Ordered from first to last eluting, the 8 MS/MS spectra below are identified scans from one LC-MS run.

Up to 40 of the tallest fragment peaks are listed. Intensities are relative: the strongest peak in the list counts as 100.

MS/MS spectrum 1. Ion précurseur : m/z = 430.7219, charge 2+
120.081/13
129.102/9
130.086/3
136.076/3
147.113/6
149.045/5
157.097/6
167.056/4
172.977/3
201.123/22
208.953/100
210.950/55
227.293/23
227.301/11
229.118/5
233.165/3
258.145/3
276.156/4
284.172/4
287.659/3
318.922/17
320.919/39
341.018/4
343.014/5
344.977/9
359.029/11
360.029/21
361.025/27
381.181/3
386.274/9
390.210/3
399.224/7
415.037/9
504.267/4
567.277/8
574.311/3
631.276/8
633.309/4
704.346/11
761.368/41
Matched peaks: 147.113 y_1 +K, 276.156 y_2 +E, 504.267 y_4 +DI, 633.309 y_5 +E, 704.346 y_6 +A, 761.368 y_7 +G, 157.097 b_2 +VG, 130.086 y_1-NH3, 258.145 y_2-H2O, 567.277 b_6-H2O, 129.102 a_2
Candidates:
1. VGAEDIEK, confident, 99%
Calculated mass: 859.4287 Da | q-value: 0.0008 | Source protein: Tumor necrosis factor receptor superfamily member 11B (TNFRSF11B, O00300) | Location: 307-314

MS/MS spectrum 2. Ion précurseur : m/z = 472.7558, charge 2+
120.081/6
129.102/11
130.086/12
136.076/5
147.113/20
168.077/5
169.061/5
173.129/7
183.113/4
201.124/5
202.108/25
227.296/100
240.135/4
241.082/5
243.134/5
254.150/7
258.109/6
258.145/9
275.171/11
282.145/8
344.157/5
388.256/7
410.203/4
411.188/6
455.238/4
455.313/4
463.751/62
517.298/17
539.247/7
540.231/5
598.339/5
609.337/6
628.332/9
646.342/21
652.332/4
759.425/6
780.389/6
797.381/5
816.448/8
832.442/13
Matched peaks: 147.113 y_1 +K, 275.171 y_2 +Q, 388.256 y_3 +L, 517.298 y_4 +E, 646.342 y_5 +E, 759.425 y_6 +L, 816.448 y_7 +G, 129.102 y_1-H2O, 130.086 y_1-NH3, 258.145 y_2-NH3, 628.332 y_5-H2O, 168.077 b_2-H2O, 169.061 b_2-NH3, 282.145 b_3-NH3, 410.203 b_4-H2O, 411.188 b_4-NH3, 539.247 b_5-H2O, 540.231 b_5-NH3, 652.332 b_6-H2O, 780.389 b_7-H2O, 463.751 prec-H2O++, 243.134 LE internal
Candidates:
1. QGLEELQK, confident, 99%
Calculated mass: 943.4975 Da | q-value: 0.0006 | Source protein: Anthrax toxin receptor 1 (ANTXR1, Q9H6X2) | Location: 104-111

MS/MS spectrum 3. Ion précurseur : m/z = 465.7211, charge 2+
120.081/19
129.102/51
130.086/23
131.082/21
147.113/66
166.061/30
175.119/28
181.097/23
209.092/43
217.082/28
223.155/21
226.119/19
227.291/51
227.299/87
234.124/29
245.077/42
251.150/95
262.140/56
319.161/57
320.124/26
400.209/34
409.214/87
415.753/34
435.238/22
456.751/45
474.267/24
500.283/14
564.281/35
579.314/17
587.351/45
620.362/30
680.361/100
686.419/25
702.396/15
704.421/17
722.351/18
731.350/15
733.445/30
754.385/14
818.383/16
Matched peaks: 175.119 y_1 +R, 435.238 y_3 +M(ox)L, 564.281 y_4 +E, 722.351 y_6 +GT, 209.092 b_2 +(pyro)-QP, 500.283 y_4-CH4SO, 181.097 a_2
Candidates:
1. (pyro)-QPGTEM(ox)LR, probable, 90%
Calculated mass: 929.4277 Da | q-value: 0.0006 | Source protein: Laminin subunit alpha-5 (LAMA5, O15230) | Location: 1668-1675

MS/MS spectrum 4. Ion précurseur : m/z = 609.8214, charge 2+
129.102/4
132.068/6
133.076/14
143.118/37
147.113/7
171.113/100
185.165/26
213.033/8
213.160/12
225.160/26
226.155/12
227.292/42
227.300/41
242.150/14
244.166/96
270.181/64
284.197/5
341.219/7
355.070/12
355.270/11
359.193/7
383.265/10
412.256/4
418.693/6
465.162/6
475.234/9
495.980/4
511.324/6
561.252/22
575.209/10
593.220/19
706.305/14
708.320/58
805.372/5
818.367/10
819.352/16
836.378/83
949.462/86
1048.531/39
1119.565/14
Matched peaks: 147.113 y_1 +K, 244.166 y_2 +P, 359.193 y_3 +D, 561.252 y_5 +SD, 708.320 y_6 +F, 836.378 y_7 +Q, 418.693 y_7++, 949.462 y_8 +I, 475.234 y_8++, 1048.531 y_9 +V, 1119.565 y_10 +A, 171.113 b_2 +VA, 270.181 b_3 +V, 383.265 b_4 +I, 511.324 b_5 +Q, 129.102 y_1-H2O, 226.155 y_2-H2O, 818.367 y_7-H2O, 819.352 y_7-NH3, 143.118 a_2, 355.270 a_4, 185.165 VI-CO internal, 213.160 VI internal, 242.150 IQ internal, 284.197 AVI internal, 341.219 VIQ internal, 412.256 AVIQ internal, 465.162 FSDD internal
Candidates:
1. VAVIQFSDDPK, confident, 99%
Calculated mass: 1217.6292 Da | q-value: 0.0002 | Source protein: Collagen alpha-3(VI) chain (COL6A3, P12111) | Location: 1271-1281

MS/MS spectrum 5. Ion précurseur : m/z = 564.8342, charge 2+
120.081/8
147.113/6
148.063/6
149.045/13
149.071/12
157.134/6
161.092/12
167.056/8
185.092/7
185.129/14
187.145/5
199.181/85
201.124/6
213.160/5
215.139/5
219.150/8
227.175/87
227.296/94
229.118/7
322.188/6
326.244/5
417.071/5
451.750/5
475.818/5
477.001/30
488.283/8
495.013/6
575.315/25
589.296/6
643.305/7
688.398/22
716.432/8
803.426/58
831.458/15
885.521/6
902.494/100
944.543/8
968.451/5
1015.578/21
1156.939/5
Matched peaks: 147.113 y_1 +K, 488.283 y_4 +NNL, 575.315 y_5 +S, 688.398 y_6 +I, 803.426 y_7 +D, 902.494 y_8 +V, 451.750 y_8++, 1015.578 y_9 +L, 227.175 b_2 +IL, 326.244 b_3 +V, 199.181 a_2, 201.124 IS internal, 213.160 LV internal, 229.118 DI internal
Candidates:
1. ILVDISNNLK, confident, 99%
Calculated mass: 1127.6550 Da | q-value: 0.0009 | Source protein: Metalloreductase STEAP4 (STEAP4, Q687X5) | Location: 100-109

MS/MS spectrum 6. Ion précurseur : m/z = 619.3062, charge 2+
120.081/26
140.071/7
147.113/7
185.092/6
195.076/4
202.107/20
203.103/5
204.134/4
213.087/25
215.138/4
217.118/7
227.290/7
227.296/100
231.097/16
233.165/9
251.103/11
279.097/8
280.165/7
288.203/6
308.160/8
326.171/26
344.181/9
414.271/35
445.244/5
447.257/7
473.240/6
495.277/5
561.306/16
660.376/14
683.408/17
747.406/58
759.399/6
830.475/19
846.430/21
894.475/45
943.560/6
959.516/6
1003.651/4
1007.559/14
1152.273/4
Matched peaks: 288.203 y_2 +LR, 759.399 y_6, 846.430 y_7 +S, 959.516 y_8 +I, 279.097 b_2 +DY, 251.103 a_2
Candidates:
1. DYISLNEDLR, probable, 90%
Calculated mass: 1236.5986 Da | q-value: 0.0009 | Source protein: HLA class I histocompatibility antigen, alpha chain F (HLA-F, P30511) | Location: 143-152
Probably co-isolated: ETLFSVM(ox)PGLK (2+), giving 147.113 y_1, 231.097 b_2, 344.181 b_3, 414.271 y_4, 561.306 y_5, 660.376 y_6, 747.406 y_7, 894.475 y_8, 1007.559 y_9

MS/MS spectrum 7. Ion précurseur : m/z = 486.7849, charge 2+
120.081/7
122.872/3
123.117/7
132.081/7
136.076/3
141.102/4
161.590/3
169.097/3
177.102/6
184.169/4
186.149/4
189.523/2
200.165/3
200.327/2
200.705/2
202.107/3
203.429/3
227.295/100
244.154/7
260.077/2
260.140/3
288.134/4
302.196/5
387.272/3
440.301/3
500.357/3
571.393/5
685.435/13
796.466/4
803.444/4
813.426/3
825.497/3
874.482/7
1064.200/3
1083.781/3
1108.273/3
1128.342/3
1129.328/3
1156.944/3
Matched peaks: 500.357 y_4, 571.393 y_5 +A, 685.435 y_6 +N, 288.134 b_2 +TW, 260.140 a_2
Candidates:
1. TWNAVLLR, probable, 90%
Calculated mass: 971.5553 Da | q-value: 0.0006 | Source protein: UDP-glucose 4-epimerase (GALE, Q14376) | Location: 177-184

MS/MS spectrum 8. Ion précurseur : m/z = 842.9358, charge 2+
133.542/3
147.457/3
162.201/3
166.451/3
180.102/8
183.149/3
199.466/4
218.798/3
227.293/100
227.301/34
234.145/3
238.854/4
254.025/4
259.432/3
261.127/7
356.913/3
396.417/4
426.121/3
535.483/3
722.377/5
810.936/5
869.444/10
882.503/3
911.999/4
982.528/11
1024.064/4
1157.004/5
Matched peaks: 234.145 y_2 +SK, 722.377 y_6, 869.444 y_7 +F, 982.528 y_8 +I, 261.127 b_2 +LM(ox), 810.936 prec-CH4SO++
Candidates:
1. LM(ox)NTNLIFIM(ox)VESK, probable, 90%
Calculated mass: 1683.8576 Da | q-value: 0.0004 | Source protein: Voltage-dependent calcium channel subunit alpha-2/delta-1 (CACNA2D1, P54289) | Location: 1008-1021

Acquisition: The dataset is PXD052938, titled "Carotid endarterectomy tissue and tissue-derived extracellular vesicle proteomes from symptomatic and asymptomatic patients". The sample originates from Homo sapiens. Carotid endarterectomy specimens from symptomatic and asymptomatic patients were dissected into the maximally diseased plaque zone and adjacent marginal zones. Extracellular vesicles were isolated from each region and profiled by label-free proteomics alongside a subset of intact tissues. The aim is to see how the plaque vesicle proteome differs by symptom status and tissue region. Digestion enzyme: trypsin. Measured on Orbitrap Exploris 480 (HCD).